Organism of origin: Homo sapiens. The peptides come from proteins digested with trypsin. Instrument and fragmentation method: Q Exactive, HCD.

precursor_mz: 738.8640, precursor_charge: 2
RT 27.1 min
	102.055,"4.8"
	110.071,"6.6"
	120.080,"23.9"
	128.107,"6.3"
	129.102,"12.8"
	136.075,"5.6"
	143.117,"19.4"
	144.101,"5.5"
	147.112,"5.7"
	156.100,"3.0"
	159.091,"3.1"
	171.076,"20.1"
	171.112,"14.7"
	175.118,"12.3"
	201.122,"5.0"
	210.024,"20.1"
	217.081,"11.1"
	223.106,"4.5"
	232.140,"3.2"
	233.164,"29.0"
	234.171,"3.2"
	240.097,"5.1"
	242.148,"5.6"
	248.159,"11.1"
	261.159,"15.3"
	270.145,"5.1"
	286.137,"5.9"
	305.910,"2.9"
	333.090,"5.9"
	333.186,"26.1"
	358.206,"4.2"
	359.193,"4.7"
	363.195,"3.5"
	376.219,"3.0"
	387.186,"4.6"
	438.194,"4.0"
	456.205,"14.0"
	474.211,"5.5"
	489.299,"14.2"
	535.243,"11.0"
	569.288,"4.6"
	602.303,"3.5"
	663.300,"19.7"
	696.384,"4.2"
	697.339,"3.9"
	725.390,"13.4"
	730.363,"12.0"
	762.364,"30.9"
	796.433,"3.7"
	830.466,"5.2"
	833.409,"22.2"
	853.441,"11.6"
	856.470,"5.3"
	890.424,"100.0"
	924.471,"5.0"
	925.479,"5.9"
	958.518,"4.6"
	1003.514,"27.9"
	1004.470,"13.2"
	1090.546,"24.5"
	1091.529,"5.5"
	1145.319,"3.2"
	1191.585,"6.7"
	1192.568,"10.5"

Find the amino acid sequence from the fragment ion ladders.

Precursor: m/z 738.8640; charge: 2+; neutral mass: 1475.713 Da.

y series read C-terminus first; origin at water plus a proton (19.018):
y1 175.118: +156.100 = R
y2 232.140: +57.022 = G
y3 333.186: +101.046 = T
y5 535.243: +202.057 = maybe D + S; order not shown
y6 663.300: +128.057 = Q
y7 762.364: +99.064 = V
y8 833.409: +71.045 = A
y9 890.424: +57.015 = G
y10 1003.514: +113.090 = L/I
y11 1090.546: +87.032 = S
y12 1191.585: +101.039 = T
Remaining mass between the last y ion and MH+: 285.14 = maybe E + R, or V + W; order not shown

The b-ion series, read from the N-terminus, with a start of 1.007 (one proton):
b2 171.112: +170.105 = maybe A + V, or G + L/I; order not shown
b3 286.137: +115.025 = D
b4 387.186: +101.049 = T
b5 474.211: +87.025 = S

Partial sequence: [gap 170.105]DTSLGAVQ[gap 202.057]TGR. Read L as L or I.

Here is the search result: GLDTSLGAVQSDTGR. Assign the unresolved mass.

GL weighs 170.106, for the gap of 170.105.
SD weighs 202.059, for the gap of 202.057.
Calculated mass 1475.722 Da; observed 1475.713 Da.

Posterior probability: 0.90
Fragment assignments: {"890.424": "y9", "762.364": "y7", "1003.514": "y10", "333.186": "y3", "1090.546": "y11", "833.409": "y8", "663.300": "y6", "143.117": "a2", "171.112": "b2", "456.205": "b5-H2O", "175.118": "y1", "217.081": "internal DT", "535.243": "y5", "1191.585": "y12", "286.137": "b3", "242.148": "internal LGA", "474.211": "b5", "924.471": "b10-H2O", "201.122": "internal SL", "359.193": "a4", "569.288": "b6-H2O", "387.186": "b4", "697.339": "b8-H2O", "232.140": "y2"}